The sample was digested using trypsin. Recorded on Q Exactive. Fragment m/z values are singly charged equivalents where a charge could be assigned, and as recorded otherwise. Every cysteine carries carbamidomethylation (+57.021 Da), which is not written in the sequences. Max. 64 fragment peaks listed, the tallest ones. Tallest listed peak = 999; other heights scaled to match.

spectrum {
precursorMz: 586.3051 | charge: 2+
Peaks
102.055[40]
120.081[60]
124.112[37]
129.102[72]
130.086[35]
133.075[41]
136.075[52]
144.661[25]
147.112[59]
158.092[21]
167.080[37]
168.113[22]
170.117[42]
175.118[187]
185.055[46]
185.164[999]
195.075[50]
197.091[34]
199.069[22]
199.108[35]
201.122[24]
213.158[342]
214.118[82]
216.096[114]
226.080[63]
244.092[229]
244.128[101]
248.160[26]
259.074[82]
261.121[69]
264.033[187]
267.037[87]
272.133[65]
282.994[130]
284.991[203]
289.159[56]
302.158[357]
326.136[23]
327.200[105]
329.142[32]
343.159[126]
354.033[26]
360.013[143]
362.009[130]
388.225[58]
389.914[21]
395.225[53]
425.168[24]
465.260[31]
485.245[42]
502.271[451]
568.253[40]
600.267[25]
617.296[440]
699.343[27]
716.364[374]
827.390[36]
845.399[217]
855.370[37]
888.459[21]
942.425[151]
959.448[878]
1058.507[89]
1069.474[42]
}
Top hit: IVNEVDNVNR (prob. 0.99)
Modified residues: none
Chemical formula: C48H82N16O18
Monoisotopic mass: 1170.5993 Da
Matched intensity: 68%
Bonds covered: 9 of 9
Residues the ladder does not order: none
Explained peaks:
m/z 175.12: y1
m/z 289.16: y2
m/z 388.23: y3
m/z 502.27: y4
m/z 617.30: y5
m/z 716.36: y6
m/z 845.40: y7
m/z 959.45: y8
m/z 1058.51: y9
m/z 213.16: b2
m/z 327.20: b3
m/z 158.09: y1-NH3
m/z 272.13: y2-NH3
m/z 485.25: y4-NH3
m/z 600.27: y5-NH3
m/z 699.34: y6-NH3
m/z 827.39: y7-H2O
m/z 942.43: y8-NH3
m/z 185.16: a2
m/z 214.12: VN internal
m/z 216.10: NE-CO internal
m/z 226.08: NE-H2O internal
m/z 244.09: NE internal
m/z 329.14: VDN internal
m/z 343.16: VNE internal
m/z 102.06: imm E